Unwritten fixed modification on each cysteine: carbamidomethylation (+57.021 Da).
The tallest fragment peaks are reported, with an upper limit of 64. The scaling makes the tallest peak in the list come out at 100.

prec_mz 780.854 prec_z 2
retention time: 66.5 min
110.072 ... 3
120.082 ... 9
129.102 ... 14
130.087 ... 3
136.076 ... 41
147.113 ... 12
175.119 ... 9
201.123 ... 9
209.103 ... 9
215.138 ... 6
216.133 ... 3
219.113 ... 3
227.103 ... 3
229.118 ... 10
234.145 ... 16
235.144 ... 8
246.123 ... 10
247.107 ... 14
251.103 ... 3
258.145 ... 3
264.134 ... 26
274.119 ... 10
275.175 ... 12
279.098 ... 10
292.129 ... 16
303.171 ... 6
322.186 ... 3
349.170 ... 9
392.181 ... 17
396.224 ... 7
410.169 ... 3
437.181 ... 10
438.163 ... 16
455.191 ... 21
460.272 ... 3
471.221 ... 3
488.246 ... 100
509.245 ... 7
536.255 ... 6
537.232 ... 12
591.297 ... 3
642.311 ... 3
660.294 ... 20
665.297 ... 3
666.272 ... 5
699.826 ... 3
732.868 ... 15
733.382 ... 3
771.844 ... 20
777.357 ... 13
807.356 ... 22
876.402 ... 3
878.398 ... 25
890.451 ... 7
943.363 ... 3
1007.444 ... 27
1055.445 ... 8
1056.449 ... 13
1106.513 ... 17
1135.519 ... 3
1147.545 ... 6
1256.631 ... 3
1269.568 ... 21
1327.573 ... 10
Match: QYYVEAFGDPSER
Match confidence: very high, 99%
Chemical formula: C70H97N17O24 | Matched intensity: 66% | Organism: Homo sapiens | Measured neutral mass: 1559.693 Da
Peak assignments: 488.246 = y4 | 136.076 = imm. Y | 1007.444 = y9 | 264.134 = a2 | 878.398 = y8 | 807.356 = y7 | 1269.568 = y11 | 455.191 = b3 | 660.294 = y6 | 771.844 = p-H2O^2 | 1106.513 = y10 | 392.181 = YVE internal | 292.129 = b2 | 438.163 = b3-NH3 | 537.232 = b4-NH3 | 229.118 = VE internal | 274.119 = b2-H2O | 437.181 = b3-H2O | 175.119 = y1 | 201.123 = VE-CO internal | 120.082 = imm. F | 1055.445 = b9-H2O | 536.255 = b4-H2O | 666.272 = b5-NH3 | 219.113 = AF internal | 665.297 = b5-H2O | 471.221 = y4-NH3

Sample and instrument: Species: Homo sapiens. Conditions of this sample: strain: LoVo. Proteolytic enzyme: trypsin. Fragmentation was done with HCD.